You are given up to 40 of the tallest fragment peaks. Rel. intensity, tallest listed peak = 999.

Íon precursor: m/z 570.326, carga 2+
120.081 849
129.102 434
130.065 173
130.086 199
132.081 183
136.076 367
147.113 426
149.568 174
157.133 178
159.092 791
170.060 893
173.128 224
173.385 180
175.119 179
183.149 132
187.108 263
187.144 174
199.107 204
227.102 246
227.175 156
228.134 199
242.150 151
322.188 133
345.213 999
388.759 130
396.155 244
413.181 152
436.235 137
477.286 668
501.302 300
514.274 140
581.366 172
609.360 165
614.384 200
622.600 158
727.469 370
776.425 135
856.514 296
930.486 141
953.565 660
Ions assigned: 147.11: y1+, 345.21: y3+, 501.30: y5+, 614.38: y6+, 727.47: y7+, 856.51: y8+, 953.57: y9+, 477.29: y9++, 413.18: b3+, 129.10: y1-H2O+, 130.09: y1-NH3+, 242.15: y5-H2O++, 199.11: int. PT, 227.10: int. PE, 227.18: int. LI, 609.36: int. PELIGV, 159.09: W immonium
Best candidate: WPELIGVPTK
Confidence in the match: 0.99
Not ruled out: none in contention
Elemental formula: C55H86N12O14 | Intensity explained: 54% | Backbone bonds with an ion: 7 of 9 | Measured neutral mass: 1138.637 Da

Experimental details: Conditions of this sample: organism: human gut microbiota; material: fecal microbes (stool). Digestion enzyme: trypsin. Instrument = Orbitrap Fusion; fragmentation = HCD.